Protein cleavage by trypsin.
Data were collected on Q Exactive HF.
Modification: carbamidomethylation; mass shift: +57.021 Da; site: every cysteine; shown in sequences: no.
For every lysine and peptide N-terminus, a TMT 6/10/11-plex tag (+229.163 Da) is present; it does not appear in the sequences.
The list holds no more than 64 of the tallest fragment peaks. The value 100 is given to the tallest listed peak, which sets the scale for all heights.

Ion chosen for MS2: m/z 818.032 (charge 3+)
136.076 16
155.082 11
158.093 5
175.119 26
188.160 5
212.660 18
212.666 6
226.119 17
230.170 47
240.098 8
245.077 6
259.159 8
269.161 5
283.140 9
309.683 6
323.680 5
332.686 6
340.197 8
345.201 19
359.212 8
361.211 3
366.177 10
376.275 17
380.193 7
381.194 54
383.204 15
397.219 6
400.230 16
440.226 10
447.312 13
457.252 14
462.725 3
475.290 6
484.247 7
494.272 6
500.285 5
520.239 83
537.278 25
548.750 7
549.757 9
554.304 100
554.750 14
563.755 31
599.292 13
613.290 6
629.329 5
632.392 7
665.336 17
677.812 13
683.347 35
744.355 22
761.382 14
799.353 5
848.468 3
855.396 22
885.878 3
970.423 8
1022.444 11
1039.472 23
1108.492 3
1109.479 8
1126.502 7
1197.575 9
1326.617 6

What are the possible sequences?
MREDYDSVEQDGDEPGPQR [99%]

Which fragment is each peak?
immonium Y (136.08); int PG (155.08); y1-NH3 (158.09); y1 (175.12); int PQ (226.12); tag ion (230.17); int ED (245.08); b2^2+ (259.16); int GPQ (283.14); b3^2+ (323.68); b1 (361.21); int PGPQ (380.19); b4^2+ (381.19); y3-NH3 (383.20); y3 (400.23); y4-NH3 (440.23); y4 (457.25); b5^2+ (462.73); b2-NH3 (500.29); b6^2+ (520.24); y5-NH3 (537.28); y5 (554.30); b7-H2O^2+ (554.75); b7^2+ (563.76); b8^2+ (613.29); b3-NH3 (629.33); y6-H2O (665.34); b9^2+ (677.81); y6 (683.35); b4-NH3 (744.36); b4 (761.38); b11^2+ (799.35); y8 (855.40); y9 (970.42); b6-NH3 (1022.44); b6 (1039.47); b7-H2O (1108.49); b7-NH3 (1109.48); b7 (1126.50)

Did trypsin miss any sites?
1, C-terminal to R2.

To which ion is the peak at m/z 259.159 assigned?
That peak, m/z 259.159, is b2^2+: the first 2 residues (MR), charge 2+.

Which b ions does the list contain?
b1, b2, b3, b4, b5, b6, b7, b8, b9 and b11.

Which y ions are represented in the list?
y1, y3, y4, y5, y6, y8 and y9.